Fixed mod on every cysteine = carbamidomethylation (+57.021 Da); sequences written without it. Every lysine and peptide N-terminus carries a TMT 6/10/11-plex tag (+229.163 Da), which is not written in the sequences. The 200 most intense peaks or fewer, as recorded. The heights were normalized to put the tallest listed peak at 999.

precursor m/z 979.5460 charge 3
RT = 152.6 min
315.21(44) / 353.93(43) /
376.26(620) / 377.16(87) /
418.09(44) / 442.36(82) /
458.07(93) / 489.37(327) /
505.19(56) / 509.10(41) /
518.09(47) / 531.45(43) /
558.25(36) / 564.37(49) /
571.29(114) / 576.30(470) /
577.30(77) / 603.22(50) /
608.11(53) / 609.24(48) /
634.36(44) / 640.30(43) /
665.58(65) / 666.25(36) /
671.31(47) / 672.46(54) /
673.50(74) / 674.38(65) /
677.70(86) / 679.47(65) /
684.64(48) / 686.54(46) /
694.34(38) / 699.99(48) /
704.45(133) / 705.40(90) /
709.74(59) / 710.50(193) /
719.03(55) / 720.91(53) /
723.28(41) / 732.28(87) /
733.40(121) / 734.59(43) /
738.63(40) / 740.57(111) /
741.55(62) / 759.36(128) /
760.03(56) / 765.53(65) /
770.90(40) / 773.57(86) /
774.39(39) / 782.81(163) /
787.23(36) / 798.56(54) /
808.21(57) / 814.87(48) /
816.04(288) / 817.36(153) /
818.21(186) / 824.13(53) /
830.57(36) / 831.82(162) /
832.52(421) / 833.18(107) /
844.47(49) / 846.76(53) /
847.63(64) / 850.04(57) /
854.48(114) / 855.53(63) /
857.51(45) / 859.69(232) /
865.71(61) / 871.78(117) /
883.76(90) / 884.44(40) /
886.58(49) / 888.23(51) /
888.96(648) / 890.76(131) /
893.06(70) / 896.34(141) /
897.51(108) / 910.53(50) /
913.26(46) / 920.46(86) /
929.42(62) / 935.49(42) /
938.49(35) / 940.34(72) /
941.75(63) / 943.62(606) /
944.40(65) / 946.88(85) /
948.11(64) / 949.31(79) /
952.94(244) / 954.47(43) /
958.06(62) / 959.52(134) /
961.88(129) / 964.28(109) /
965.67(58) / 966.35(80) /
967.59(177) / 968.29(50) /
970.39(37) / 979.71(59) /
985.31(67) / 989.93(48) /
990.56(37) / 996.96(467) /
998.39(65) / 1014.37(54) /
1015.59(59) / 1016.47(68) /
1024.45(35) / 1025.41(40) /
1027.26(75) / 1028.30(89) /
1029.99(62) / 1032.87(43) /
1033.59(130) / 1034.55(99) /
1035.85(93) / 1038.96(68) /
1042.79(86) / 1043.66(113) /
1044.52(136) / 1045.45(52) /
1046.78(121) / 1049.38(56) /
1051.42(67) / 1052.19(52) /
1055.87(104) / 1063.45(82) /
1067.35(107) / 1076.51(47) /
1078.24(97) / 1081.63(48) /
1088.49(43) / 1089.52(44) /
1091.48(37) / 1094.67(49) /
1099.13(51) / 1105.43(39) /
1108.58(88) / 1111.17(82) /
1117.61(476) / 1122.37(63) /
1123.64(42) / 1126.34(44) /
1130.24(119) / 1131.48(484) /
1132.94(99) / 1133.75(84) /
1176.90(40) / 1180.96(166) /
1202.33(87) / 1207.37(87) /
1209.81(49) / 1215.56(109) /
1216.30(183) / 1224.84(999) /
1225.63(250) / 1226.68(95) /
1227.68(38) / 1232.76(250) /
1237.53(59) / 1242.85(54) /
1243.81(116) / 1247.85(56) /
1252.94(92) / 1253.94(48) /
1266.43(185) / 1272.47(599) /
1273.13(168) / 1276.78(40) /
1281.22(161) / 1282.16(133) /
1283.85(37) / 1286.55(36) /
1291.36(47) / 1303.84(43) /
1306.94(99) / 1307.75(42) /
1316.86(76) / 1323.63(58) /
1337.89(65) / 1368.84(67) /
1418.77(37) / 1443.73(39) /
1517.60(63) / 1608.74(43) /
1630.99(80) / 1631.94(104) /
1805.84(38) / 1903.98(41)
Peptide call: LVEGLDQFTGEVISSVSELQSLK
Match confidence: confident
Precursor mass error: +0.1 ppm; Intensity explained: 32%; Cleavages seen: 14 of 22; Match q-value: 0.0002; Species: Homo sapiens; Order not fixed by the main ion series: L1-V2, G4-F8, G10-E11, S15-V16, S17-E18
What each peak is:
376.26  y1
377.16  y1 13C
442.36  b2
489.37  y2
571.29  b3
576.30  y3
577.30  y3 13C
704.45  y4
759.36  b12^2
817.36  y5
859.69  b14^2
943.62  b16-H2O^2
952.94  b16^2
967.59  b7-NH3
1033.59  y7
1034.55  y7 13C
1131.48  b8
1180.96  b20^2
1215.56  b9-NH3 or b21-H2O^2
1224.84  b21^2
1232.76  b9
1272.47  b22-H2O^2
1281.22  b22^2
1306.94  y10
1307.75  y10 13C
1418.77  b11
1903.98  b16

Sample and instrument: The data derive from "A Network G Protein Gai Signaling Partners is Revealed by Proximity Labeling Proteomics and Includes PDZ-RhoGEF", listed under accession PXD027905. The specimen is from Homo sapiens. The protease here was trypsin. Fragmentation: CID; instrument: Orbitrap Fusion. Fragment m/z values are accurate only to about 0.5.